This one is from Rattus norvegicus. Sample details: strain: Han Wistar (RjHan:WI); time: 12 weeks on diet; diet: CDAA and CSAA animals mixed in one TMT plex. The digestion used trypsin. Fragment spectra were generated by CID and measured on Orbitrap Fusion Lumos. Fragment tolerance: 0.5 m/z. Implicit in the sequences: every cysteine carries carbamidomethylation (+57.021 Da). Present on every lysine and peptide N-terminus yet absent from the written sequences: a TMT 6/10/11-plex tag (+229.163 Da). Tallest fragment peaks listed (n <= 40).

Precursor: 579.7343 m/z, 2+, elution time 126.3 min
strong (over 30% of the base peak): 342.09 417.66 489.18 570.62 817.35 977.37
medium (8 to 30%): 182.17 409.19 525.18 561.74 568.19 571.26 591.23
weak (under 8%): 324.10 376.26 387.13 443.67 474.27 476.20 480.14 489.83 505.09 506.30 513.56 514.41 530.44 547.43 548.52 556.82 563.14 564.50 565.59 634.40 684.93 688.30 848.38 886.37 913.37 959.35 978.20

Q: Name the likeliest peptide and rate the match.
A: MDDPECY
Match probability: 0.98

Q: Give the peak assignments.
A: y1 (182.17), y2-H2O (324.10), y2 (342.09), b2 (476.20), y4 (568.19), prec-H2O++ (570.62), b3 (591.23), b4 (688.30), b5 (817.35), b6-H2O (959.35), b6 (977.37), b6 iso1 (978.20)